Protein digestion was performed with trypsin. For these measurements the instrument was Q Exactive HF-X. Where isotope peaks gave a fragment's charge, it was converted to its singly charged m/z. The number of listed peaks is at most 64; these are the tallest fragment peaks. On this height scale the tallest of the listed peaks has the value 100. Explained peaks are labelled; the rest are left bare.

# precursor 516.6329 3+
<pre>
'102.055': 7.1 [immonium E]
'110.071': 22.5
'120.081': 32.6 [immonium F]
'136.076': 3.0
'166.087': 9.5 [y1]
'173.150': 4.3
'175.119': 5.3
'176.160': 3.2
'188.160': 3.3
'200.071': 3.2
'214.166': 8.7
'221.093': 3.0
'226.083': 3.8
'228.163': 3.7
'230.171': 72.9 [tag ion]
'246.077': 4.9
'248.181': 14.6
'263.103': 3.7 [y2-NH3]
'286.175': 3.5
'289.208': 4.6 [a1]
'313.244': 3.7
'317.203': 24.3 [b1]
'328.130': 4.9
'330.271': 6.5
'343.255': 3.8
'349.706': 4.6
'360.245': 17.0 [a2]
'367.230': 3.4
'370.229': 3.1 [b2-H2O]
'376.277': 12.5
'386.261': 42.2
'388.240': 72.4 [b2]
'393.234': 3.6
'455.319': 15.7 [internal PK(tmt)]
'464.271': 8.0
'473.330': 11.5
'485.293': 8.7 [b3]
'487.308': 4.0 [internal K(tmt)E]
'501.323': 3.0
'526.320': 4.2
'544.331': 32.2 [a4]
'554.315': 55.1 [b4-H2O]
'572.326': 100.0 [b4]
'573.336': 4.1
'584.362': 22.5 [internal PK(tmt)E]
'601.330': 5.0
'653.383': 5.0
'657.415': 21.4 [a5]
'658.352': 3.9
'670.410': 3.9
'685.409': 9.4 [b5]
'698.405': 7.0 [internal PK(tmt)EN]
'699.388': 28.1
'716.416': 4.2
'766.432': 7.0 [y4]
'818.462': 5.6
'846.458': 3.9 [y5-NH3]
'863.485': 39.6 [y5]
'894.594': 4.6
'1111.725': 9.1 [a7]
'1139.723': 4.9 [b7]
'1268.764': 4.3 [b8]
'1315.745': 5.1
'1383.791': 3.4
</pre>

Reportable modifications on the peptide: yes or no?
Yes, as follows: a TMT 6/10/11-plex tag on the N-terminus and a TMT 6/10/11-plex tag on K7.

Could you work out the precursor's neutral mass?
In daltons, 1546.877, from (m/z − 1.00728) × 3.

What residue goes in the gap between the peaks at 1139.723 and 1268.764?
The difference is 129.041, which corresponds to glutamate (E), residue mass 129.043.

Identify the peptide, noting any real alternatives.
(tmt)-SAPSIPK(tmt)ENF (0.99)

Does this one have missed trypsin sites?
1, on the C-terminal side of K7.

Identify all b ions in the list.
b1, b2, b3, b4, b5, b7 and b8.

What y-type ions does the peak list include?
y1, y4 and y5.

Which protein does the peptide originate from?
Malate dehydrogenase, cytoplasmic (MDH1, P40925), residues 143 to 152.